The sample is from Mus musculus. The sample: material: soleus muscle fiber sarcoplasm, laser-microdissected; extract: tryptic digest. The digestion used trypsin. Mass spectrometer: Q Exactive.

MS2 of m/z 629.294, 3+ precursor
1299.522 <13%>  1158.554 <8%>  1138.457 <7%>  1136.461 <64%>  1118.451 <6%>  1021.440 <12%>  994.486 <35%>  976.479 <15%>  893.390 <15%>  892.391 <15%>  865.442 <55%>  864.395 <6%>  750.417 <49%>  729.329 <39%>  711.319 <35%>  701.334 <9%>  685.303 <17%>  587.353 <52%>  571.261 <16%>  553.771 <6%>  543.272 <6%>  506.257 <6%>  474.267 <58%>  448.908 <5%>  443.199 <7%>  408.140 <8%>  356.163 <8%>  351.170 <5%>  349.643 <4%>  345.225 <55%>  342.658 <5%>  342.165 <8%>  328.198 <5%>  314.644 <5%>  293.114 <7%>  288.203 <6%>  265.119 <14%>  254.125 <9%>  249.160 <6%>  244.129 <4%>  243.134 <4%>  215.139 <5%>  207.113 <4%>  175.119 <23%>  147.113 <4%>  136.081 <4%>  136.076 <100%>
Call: (+57.02)-NRDQGTYEDYLEGLR [about even, 60%] or NRD(+57.02)QGTYEDYLEGLR [less likely, 10%] or something unlisted [less likely, 30%]
Annotated peaks (first sequence): 175.119 [y1], 288.203 [y2], 345.225 [y3], 474.267 [y4], 587.353 [y5], 750.417 [y6], 865.442 [y7], 994.486 [y8], 443.199 [b3], 571.261 [b4], 314.644 [b5++], 729.329 [b6], 892.391 [b7], 1021.440 [b8], 1136.461 [b9], 1299.522 [b10], 328.198 [y3-NH3], 976.479 [y8-H2O], 711.319 [b6-H2O], 356.163 [b6-H2O++], 1118.451 [b9-H2O], 701.334 [a6], 864.395 [a7], 215.139 [int LE-CO], 243.134 [int LE], 265.119 [int TY], 293.114 [int YE], 408.140 [int YED], 136.076 [immonium Y], 893.390 [b7 iso1]